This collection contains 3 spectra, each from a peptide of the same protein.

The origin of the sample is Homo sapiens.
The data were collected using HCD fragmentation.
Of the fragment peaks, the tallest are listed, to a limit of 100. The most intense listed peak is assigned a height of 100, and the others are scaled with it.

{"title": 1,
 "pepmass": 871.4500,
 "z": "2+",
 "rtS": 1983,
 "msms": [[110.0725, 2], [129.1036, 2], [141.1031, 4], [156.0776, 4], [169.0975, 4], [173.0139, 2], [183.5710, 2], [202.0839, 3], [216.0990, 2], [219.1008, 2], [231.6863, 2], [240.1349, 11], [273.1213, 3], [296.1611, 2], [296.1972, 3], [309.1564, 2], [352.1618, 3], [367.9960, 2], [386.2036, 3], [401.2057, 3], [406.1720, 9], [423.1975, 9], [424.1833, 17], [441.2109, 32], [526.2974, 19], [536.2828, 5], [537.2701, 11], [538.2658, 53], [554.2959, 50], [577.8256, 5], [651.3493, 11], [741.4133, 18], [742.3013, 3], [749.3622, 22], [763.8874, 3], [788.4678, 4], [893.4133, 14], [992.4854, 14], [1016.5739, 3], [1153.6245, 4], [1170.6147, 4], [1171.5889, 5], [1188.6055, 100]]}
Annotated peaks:
| m/z | ion |
|---|---|
| 156.08 | y(1) |
| 538.27 | y(5) |
| 749.36 | y(7) |
| 893.41 | y(9) |
| 992.49 | y(10) |
| 1188.61 | y(12) |
| 169.10 | b(2) |
| 240.13 | b(3) |
| 441.21 | b(5) |
| 554.30 | b(6) |
| 651.35 | b(7) |
| 1171.59 | y(12)-NH3 |
| 309.16 | b(4)-H2O |
| 423.20 | b(5)-H2O |
| 424.18 | b(5)-NH3 |
| 536.28 | b(6)-H2O |
| 537.27 | b(6)-NH3 |
| 141.10 | a(2) |
| 526.30 | a(6) |
| 202.08 | int(SN) |
| 273.12 | int(ASN) |
| 296.20 | int(PVV) |
| 386.20 | int(ASNI) |
| 110.07 | immonium H |
Putative peptide: PAASNIPVVGSPNPPSTH (firm)

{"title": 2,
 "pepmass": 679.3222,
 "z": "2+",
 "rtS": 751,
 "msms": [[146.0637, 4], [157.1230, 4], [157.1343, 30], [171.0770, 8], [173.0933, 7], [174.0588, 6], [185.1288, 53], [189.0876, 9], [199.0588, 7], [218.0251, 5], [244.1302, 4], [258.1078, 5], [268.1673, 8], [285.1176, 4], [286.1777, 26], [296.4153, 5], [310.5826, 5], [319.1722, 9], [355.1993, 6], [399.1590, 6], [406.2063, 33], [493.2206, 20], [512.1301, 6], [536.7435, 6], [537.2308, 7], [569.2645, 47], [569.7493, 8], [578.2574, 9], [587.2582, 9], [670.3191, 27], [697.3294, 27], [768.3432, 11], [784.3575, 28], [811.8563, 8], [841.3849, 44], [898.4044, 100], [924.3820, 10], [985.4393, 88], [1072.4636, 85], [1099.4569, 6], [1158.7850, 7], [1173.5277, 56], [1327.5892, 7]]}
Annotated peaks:
| m/z | ion |
|---|---|
| 319.17 | y(3) |
| 406.21 | y(4) |
| 569.26 | y(5) |
| 697.33 | y(6) |
| 784.36 | y(7) |
| 841.38 | y(8) |
| 898.40 | y(9) |
| 985.44 | y(10) |
| 493.22 | y(10)++ |
| 1072.46 | y(11) |
| 536.74 | y(11)++ |
| 1173.53 | y(12) |
| 587.26 | y(12)++ |
| 185.13 | b(2) |
| 286.18 | b(3) |
| 578.26 | y(12)-H2O++ |
| 268.17 | b(3)-H2O |
| 355.20 | b(4)-H2O |
| 157.13 | a(2) |
| 670.32 | p-H2O++ |
| 171.08 | int(TS-H2O) |
| 173.09 | int(AT) |
| 189.09 | int(TS) |
Putative peptide: LATSSGGSQYSGSR (firm)

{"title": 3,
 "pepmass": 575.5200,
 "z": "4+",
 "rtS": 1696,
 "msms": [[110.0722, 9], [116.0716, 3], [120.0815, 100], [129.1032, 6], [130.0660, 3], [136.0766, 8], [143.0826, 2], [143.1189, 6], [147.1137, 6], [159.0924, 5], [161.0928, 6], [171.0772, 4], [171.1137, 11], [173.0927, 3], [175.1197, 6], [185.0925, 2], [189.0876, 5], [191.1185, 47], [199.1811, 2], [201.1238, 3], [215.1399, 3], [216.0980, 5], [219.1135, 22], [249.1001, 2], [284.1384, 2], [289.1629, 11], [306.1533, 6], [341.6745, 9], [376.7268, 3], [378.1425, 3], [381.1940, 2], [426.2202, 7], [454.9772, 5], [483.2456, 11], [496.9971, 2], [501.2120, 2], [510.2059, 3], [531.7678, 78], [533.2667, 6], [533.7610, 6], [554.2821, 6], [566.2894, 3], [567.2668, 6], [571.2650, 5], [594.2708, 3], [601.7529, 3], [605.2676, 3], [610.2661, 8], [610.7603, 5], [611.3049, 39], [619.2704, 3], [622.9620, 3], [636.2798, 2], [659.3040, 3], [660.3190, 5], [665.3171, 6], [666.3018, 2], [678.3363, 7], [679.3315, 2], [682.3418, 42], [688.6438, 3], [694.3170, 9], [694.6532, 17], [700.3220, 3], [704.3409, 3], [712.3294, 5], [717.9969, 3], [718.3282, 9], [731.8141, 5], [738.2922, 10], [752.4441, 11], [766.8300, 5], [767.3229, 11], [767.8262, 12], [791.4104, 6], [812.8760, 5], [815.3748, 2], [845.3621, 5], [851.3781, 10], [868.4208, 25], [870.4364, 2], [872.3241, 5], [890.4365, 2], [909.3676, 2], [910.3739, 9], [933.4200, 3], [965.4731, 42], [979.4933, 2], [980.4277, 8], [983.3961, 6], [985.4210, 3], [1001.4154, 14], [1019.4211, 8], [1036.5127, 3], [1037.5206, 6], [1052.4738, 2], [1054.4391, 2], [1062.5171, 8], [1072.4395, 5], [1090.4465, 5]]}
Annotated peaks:
| m/z | ion |
|---|---|
| 175.12 | y(1) |
| 289.16 | y(2) |
| 426.22 | y(3) |
| 554.28 | y(4) |
| 611.30 | y(5) |
| 306.15 | y(5)++ |
| 682.34 | y(6) |
| 341.67 | y(6)++ |
| 868.42 | y(7) |
| 965.47 | y(8) |
| 483.25 | y(8)++ |
| 1062.52 | y(9) |
| 531.77 | y(9)++ |
| 700.32 | y(12)++ |
| 933.42 | y(16)++ |
| 665.32 | y(17)+++ |
| 694.32 | y(18)+++ |
| 718.00 | y(19)+++ |
| 219.11 | b(2) |
| 619.27 | b(11)++ |
| 594.27 | y(5)-NH3 |
| 610.27 | b(11)-H2O++ |
| 610.76 | b(11)-NH3++ |
| 191.12 | a(2) |
| 571.27 | p-NH3++++ |
| 185.09 | int(SP) |
| 216.10 | int(SQ) |
| 284.14 | int(PW) |
| 381.19 | int(PPW) |
| 110.07 | immonium H |
| 120.08 | immonium F |
| 136.08 | immonium Y |
| 159.09 | immonium W |
| 694.65 | y(18)+++ isotope |
Putative peptide: FASQNQHSYSSPPWAGQHNR (firm)

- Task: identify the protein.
  Transcription factor Dp family member 3 (TFDP3, Q5H9I0).

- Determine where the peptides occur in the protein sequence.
  PAASNIPVVGSPNPPSTH (65-82), FASQNQHSYSSPPWAGQHNR (83-102), LATSSGGSQYSGSR (366-379).

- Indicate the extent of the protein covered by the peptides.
  52 of its 405 residues (13%).